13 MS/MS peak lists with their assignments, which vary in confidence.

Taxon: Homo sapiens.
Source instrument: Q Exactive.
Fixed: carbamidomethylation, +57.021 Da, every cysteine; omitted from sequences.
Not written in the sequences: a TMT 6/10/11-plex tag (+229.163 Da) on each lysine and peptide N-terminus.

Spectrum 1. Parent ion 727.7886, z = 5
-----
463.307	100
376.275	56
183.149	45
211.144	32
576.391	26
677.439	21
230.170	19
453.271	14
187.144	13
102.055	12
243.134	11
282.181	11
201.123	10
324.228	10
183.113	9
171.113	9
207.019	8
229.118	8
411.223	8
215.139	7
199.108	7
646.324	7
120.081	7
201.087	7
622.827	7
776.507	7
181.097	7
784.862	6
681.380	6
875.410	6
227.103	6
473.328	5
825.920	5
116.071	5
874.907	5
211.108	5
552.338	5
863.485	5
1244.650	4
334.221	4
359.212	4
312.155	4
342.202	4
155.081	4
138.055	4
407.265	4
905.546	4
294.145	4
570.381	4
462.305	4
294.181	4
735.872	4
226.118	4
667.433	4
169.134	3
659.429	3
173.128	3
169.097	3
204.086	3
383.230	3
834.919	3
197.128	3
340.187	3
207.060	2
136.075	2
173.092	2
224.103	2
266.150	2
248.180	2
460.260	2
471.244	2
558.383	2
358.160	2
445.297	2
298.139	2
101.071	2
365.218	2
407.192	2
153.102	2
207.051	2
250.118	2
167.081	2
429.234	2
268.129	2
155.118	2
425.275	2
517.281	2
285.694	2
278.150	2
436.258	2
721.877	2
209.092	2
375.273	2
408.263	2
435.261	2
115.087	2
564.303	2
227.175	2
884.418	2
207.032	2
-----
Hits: unassigned

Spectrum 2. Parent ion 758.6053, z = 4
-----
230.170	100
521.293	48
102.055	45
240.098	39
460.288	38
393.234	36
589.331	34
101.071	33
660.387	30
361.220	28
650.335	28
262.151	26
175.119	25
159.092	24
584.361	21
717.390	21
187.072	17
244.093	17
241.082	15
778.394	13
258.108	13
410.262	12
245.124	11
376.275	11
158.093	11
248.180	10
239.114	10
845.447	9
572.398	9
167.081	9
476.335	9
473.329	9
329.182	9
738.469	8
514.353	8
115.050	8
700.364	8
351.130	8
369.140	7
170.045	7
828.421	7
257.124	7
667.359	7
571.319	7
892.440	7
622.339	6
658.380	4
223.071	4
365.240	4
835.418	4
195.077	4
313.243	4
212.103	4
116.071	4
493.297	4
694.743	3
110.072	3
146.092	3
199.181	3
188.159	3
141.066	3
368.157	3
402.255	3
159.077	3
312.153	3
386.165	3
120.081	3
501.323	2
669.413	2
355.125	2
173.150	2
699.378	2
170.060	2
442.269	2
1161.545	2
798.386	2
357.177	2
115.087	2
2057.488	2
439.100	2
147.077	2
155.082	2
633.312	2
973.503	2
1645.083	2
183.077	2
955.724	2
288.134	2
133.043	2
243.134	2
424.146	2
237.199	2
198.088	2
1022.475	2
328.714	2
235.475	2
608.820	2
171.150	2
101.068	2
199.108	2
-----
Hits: unassigned

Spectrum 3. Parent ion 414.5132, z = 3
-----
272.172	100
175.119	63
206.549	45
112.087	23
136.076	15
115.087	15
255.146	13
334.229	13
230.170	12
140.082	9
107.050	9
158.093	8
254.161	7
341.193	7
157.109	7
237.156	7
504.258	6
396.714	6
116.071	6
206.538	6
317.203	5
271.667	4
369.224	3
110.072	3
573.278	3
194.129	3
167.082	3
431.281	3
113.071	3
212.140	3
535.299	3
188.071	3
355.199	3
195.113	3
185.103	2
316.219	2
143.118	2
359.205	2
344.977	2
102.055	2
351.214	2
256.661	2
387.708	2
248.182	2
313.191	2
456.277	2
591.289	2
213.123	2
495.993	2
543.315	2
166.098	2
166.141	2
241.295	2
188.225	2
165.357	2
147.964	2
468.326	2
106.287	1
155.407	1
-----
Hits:
- SRS(ph)YS(ph)PR, 90%
- S(ph)RSYS(ph)PR, 5%
Localization is not certain.
Modified residues: phosphorylation on S3 and phosphorylation on S5
Peak assignments for the first candidate: 175.119 [y1] | 272.172 [y2] | 317.203 [b1] | 237.156 [b2 2+] | 157.109 [y1-H2O] | 158.093 [y1-NH3] | 254.161 [y2-H2O] | 255.146 [y2-NH3] | 341.193 [y3-H3PO4] | 504.258 [y4-H3PO4] | 456.277 [b2-NH3] | 271.667 [b3-H3PO4 2+] | 112.087 [imm(R-NH3)] | 136.076 [imm(Y)] | 230.170 [cleaved tag]

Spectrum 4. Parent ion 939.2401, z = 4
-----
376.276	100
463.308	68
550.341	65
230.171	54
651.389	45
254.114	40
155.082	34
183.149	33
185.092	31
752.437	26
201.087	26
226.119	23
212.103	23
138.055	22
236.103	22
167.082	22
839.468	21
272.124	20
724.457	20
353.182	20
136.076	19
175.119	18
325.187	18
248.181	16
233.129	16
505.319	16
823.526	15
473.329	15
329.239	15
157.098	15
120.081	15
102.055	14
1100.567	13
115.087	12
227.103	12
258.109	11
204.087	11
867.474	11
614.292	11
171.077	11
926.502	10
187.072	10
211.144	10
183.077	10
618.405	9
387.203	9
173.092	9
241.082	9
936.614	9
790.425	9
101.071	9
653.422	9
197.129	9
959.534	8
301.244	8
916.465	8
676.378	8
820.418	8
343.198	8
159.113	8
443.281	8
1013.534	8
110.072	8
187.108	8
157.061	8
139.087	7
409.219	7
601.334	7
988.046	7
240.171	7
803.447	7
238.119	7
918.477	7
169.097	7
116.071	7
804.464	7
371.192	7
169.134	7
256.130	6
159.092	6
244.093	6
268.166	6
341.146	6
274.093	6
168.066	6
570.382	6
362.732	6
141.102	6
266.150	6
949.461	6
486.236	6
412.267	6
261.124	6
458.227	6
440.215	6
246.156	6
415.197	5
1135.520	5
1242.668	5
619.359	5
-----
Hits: no reliable match

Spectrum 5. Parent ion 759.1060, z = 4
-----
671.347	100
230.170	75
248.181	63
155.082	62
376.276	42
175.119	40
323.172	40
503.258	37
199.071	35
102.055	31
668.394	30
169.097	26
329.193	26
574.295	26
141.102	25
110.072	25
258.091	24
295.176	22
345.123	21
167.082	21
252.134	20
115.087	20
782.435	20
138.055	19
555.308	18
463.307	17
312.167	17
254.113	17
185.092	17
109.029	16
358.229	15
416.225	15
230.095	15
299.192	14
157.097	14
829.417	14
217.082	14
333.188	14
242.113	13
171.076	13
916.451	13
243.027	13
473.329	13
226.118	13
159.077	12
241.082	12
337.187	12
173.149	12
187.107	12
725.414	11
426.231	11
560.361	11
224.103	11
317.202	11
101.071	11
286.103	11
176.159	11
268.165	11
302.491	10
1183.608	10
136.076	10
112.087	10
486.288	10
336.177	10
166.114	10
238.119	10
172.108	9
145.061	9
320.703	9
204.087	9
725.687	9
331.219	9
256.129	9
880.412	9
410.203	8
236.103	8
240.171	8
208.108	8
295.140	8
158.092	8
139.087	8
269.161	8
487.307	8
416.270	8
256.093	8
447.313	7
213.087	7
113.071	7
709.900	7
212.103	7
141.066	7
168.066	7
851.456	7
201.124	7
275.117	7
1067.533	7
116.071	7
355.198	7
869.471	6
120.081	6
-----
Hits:
- QQS(ph)LGGSESPGPAPCSPGLSASPASSPGR as its M+1 isotope, 98%
Modified residues: phosphorylation on S3
Peak assignments: 175.119 [y1] | 329.193 [y3] | 416.225 [y4] | 503.258 [y5] | 252.134 [y5 2+] | 574.295 [y6] | 671.347 [y7] | 336.177 [y7 2+] | 829.417 [y9] | 916.451 [y10] | 1183.608 [y13] | 358.229 [b1] | 486.288 [b2] | 880.412 [b6] | 158.092 [y1-NH3] | 312.167 [y3-NH3] | 555.308 [b3-H3PO4] | 668.394 [b4-H3PO4] | 725.414 [b5-H3PO4] | 782.435 [b6-H3PO4] | 869.471 [b7-H3PO4] | 224.103 [internal SPG-H2O] | 226.118 [internal GPA] | 238.119 [internal ASP-H2O] | 242.113 [internal SPG] | 256.129 [internal ASP] | 268.165 [internal PGL] | 323.172 [internal PGPA] | 345.123 [internal PCS] | 355.198 [internal SPGL] | 426.231 [internal PGLSA] | 101.071 [imm(Q)] | 102.055 [imm(E)] | 112.087 [imm(R-NH3)] | 230.170 [cleaved tag]

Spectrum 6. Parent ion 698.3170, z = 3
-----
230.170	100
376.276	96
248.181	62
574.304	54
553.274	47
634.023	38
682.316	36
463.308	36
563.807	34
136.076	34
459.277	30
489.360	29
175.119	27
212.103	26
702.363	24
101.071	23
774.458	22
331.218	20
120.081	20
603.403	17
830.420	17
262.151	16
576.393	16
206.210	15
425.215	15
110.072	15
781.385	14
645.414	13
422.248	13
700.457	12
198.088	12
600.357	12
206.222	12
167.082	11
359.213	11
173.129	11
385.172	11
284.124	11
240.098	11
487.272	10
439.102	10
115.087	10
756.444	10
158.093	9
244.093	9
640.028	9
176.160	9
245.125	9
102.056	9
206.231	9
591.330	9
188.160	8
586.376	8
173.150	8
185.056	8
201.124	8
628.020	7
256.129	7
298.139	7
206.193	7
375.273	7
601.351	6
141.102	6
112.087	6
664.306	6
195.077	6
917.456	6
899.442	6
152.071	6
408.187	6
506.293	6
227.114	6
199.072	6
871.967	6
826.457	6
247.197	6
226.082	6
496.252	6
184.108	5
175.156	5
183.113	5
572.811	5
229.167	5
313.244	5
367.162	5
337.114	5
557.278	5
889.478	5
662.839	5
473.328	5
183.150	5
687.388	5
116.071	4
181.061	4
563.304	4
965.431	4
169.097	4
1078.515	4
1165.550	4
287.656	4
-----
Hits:
- TQDQQSLS(ph)DVEGAYSR, 98%
Modified residues: phosphorylation on S8
Peak assignments: 175.119 [y1] | 262.151 [y2] | 425.215 [y3] | 496.252 [y4] | 553.274 [y5] | 682.316 [y6] | 781.385 [y7] | 331.218 [b1] | 459.277 [b2] | 574.304 [b3] | 702.363 [b4] | 830.420 [b5] | 917.456 [b6] | 158.093 [y1-NH3] | 245.125 [y2-NH3] | 408.187 [y3-NH3] | 664.306 [y6-H2O] | 965.431 [y9-H3PO4] | 1078.515 [y10-H3PO4] | 1165.550 [y11-H3PO4] | 557.278 [b3-NH3] | 899.442 [b6-H2O] | 101.071 [imm(Q)] | 102.056 [imm(E)] | 112.087 [imm(R-NH3)] | 136.076 [imm(Y)] | 230.170 [cleaved tag]

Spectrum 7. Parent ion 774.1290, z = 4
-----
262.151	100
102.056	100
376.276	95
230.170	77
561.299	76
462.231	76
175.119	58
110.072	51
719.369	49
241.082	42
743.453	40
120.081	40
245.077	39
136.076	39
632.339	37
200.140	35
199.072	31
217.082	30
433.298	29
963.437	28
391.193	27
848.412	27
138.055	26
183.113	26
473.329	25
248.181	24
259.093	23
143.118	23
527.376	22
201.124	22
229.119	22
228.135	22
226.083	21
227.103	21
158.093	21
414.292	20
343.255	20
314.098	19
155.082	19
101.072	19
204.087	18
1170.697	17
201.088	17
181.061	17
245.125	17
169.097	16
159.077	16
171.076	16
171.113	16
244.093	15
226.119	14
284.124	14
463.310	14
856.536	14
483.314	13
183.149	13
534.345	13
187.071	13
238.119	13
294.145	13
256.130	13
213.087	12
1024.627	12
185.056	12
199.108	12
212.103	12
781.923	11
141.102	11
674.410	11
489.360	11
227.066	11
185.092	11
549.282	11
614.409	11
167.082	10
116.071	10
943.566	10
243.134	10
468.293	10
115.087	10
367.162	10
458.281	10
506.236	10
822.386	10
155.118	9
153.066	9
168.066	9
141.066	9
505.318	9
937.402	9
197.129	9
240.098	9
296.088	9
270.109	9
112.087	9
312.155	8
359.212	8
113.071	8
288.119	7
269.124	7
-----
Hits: unknown

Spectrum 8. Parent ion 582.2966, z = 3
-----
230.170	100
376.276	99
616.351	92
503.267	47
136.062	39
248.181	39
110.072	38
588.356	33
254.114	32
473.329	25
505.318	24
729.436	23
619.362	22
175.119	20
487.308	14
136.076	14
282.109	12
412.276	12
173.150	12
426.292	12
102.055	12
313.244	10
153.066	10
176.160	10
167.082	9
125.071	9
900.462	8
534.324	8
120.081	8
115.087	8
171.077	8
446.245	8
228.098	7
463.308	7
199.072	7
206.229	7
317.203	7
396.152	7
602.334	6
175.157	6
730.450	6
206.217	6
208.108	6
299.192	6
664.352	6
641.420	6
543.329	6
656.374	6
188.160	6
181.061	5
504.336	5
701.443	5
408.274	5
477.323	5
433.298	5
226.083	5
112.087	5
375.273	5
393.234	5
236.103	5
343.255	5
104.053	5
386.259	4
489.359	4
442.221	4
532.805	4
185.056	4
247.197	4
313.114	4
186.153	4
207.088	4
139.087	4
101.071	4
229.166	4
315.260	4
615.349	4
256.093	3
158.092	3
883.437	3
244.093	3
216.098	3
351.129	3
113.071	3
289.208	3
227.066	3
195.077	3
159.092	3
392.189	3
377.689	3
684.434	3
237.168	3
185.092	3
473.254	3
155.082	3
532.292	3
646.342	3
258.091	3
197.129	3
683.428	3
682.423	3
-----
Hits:
- SEGLIT(ph)SENEK, 55%
- SEGLITS(ph)ENEK, 45%
Localization is not certain.
Peak assignments for the first candidate: 376.276 [y1] | 505.318 [y2] | 619.362 [y3] | 317.203 [b1] | 446.245 [b2] | 503.267 [b3] | 616.351 [b4] | 729.436 [b5] | 487.308 [y2-H2O] | 602.334 [y3-NH3] | 289.208 [a1] | 588.356 [a4] | 701.443 [a5] | 102.055 [imm(E)] | 230.170 [cleaved tag] | 730.450 [b5 13C]

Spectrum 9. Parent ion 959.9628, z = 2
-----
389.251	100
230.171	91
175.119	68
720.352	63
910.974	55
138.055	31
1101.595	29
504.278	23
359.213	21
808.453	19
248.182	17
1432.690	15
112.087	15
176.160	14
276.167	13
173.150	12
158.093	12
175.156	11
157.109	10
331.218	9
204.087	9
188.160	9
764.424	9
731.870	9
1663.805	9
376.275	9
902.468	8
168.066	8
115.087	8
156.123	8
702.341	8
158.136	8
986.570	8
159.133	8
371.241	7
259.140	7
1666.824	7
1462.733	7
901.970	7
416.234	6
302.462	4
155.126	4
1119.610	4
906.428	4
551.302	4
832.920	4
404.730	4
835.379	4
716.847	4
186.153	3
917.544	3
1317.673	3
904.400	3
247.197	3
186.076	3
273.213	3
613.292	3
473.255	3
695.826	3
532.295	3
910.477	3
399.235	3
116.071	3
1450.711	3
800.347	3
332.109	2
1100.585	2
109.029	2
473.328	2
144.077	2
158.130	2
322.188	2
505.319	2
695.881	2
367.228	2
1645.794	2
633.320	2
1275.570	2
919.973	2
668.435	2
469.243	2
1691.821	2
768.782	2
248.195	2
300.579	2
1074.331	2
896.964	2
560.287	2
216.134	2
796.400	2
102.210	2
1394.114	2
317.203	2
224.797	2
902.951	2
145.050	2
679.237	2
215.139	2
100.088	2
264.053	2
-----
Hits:
- EGGSKS(ph)DSEDITR, 98%
Modified residues: phosphorylation on S6
Peak assignments: 175.119 [y1] | 276.167 [y2] | 389.251 [y3] | 504.278 [y4] | 633.320 [y5] | 720.352 [y6] | 835.379 [y7] | 359.213 [b1] | 416.234 [b2] | 473.255 [b3] | 560.287 [b4] | 917.544 [b5] | 157.109 [y1-H2O] | 158.093 [y1-NH3] | 259.140 [y2-NH3] | 371.241 [y3-H2O] | 702.341 [y6-H2O] | 904.400 [y8-H3PO4] | 1462.733 [y12-H3PO4] | 731.870 [y12-H3PO4 2+] | 986.570 [b6-H3PO4] | 1101.595 [b7-H3PO4] | 551.302 [b7-H3PO4 2+] | 1317.673 [b9-H3PO4] | 1432.690 [b10-H3PO4] | 716.847 [b10-H3PO4 2+] | 331.218 [a1] | 532.295 [a4] | 910.974 [prec-H3PO4 2+] | 215.139 [internal IT] | 332.109 [internal DSE] | 112.087 [imm(R-NH3)] | 230.171 [cleaved tag]

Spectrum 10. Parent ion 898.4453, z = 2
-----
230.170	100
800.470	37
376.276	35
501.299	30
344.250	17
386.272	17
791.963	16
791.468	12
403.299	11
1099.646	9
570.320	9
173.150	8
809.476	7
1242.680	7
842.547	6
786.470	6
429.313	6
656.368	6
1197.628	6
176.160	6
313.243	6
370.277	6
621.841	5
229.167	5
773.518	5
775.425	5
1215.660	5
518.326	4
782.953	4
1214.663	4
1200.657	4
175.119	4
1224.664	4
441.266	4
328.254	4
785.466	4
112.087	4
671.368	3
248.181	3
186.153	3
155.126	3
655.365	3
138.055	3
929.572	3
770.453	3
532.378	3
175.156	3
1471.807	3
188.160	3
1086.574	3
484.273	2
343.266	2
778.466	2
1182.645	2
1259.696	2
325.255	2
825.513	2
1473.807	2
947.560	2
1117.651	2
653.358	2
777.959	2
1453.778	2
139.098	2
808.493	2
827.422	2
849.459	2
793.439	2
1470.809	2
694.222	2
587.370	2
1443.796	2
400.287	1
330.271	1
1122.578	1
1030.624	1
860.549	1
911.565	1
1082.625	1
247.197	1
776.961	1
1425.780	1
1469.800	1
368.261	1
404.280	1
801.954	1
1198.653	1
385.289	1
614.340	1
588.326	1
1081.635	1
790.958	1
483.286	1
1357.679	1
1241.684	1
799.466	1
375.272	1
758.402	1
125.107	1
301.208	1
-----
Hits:
- RDS(ph)TSS(ph)LQRK, 70%
- RDS(ph)TS(ph)SLQRK, 15%
- RDST(ph)SS(ph)LQRK, 10%
Localization is not certain.
Peak assignments for the first candidate: 376.276 [y1] | 532.378 [y2] | 773.518 [y4] | 386.272 [b1] | 501.299 [b2] | 842.547 [y5-H3PO4] | 929.572 [y6-H3PO4] | 1030.624 [y7-H3PO4] | 1197.628 [y8-H3PO4] | 483.286 [b2-H2O] | 484.273 [b2-NH3] | 570.320 [b3-H3PO4] | 671.368 [b4-H3PO4] | 758.402 [b5-H3PO4] | 849.459 [prec-H3PO4 2+] | 112.087 [imm(R-NH3)] | 230.170 [cleaved tag]

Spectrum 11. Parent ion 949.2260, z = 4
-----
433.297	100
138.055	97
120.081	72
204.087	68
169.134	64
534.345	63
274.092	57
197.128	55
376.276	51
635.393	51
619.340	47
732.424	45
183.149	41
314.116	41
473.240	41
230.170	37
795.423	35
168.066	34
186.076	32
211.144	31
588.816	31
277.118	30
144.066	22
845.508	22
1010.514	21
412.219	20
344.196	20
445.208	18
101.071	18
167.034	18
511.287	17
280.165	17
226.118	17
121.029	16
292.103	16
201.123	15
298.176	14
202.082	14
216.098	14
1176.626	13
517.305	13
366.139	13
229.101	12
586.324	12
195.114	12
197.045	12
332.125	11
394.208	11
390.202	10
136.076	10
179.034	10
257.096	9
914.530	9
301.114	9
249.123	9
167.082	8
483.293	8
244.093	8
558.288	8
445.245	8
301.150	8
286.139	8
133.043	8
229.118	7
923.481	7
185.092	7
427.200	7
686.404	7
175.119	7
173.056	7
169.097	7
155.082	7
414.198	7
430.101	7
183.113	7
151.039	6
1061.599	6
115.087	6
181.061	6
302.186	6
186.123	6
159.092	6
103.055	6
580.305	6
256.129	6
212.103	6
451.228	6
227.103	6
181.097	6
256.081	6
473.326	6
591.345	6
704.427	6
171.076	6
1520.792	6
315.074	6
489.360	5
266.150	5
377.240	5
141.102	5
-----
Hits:
- FGGQLLS(ph)FDIGDQPVFEIPLSNVSQCTTGK as its M+1 isotope, 40%
- FGGQLLS(ph)FDIGDQPVFEIPLSN(deam)VSQCTTGK, 30%
- FGGQLLS(ph)FDIGDQ(deam)PVFEIPLSNVSQCTTGK, 25%
Either deamidation, or the instrument picked a heavier isotope.
Peak assignments for the first candidate: 376.276 [y1] | 433.297 [y2] | 534.345 [y3] | 635.393 [y4] | 795.423 [y5] | 923.481 [y6] | 1010.514 [y7] | 1520.792 [y12] | 377.240 [b1] | 619.340 [b4] | 732.424 [b5] | 845.508 [b6] | 914.530 [b7-H3PO4] | 1061.599 [b8-H3PO4] | 1176.626 [b9-H3PO4] | 591.345 [a4] | 704.427 [a5] | 280.165 [internal PLS-H2O] | 286.139 [internal DIG] | 298.176 [internal PLS] | 301.114 [internal GDQ] | 301.150 [internal SNV] | 344.196 [internal PVF] | 390.202 [internal FEI] | 412.219 [internal PLSN] | 414.198 [internal IGDQ] | 430.101 [internal S(ph)FD] | 473.240 [internal PVFE] | 511.287 [internal PLSNV] | 586.324 [internal PVFEI] | 101.071 [imm(Q)] | 120.081 [imm(F)] | 133.043 [imm(C(cam))] | 230.170 [cleaved tag]

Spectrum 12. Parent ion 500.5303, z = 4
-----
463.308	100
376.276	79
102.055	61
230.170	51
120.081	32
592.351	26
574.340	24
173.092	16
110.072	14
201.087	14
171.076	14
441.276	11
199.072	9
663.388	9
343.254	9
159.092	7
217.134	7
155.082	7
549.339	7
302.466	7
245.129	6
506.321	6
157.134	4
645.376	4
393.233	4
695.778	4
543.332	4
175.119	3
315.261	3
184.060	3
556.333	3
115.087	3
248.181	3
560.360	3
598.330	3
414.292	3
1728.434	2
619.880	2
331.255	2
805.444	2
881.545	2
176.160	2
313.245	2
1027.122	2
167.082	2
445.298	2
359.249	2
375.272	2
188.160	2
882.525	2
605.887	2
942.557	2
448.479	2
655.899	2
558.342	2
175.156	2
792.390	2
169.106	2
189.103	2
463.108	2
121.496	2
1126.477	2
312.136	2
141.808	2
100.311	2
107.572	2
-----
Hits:
- LAERLS(ph)PFLAESK, 99%
Modified residues: phosphorylation on S6
Peak assignments: 376.276 [y1] | 463.308 [y2] | 592.351 [y3] | 663.388 [y4] | 343.254 [b1] | 414.292 [b2] | 543.332 [b3] | 359.249 [y1-NH3] | 445.298 [y2-H2O] | 574.340 [y3-H2O] | 645.376 [y4-H2O] | 881.545 [b6-H3PO4] | 441.276 [b6-H3PO4 2+] | 619.880 [b9-H3PO4 2+] | 315.261 [a1] | 173.092 [internal AE-CO] | 201.087 [internal AE] | 217.134 [internal PF-CO] | 245.129 [internal PF] | 102.055 [imm(E)] | 120.081 [imm(F)] | 230.170 [cleaved tag]

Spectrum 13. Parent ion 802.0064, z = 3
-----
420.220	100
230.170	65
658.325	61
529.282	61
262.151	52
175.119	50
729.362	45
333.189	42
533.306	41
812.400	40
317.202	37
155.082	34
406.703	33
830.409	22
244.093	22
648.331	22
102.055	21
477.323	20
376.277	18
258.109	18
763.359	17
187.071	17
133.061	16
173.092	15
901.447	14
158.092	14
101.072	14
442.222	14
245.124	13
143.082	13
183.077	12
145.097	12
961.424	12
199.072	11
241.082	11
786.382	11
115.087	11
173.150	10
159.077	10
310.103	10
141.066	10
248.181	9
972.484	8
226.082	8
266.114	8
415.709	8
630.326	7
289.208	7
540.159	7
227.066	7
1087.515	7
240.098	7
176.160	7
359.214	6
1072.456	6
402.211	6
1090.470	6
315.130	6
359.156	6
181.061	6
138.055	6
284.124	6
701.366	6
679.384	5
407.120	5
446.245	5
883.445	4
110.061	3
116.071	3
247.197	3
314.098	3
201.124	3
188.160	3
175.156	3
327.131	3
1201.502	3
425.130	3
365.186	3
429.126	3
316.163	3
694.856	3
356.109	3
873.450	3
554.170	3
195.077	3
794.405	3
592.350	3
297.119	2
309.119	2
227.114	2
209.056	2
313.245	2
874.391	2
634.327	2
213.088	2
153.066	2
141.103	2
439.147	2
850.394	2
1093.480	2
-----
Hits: no confident match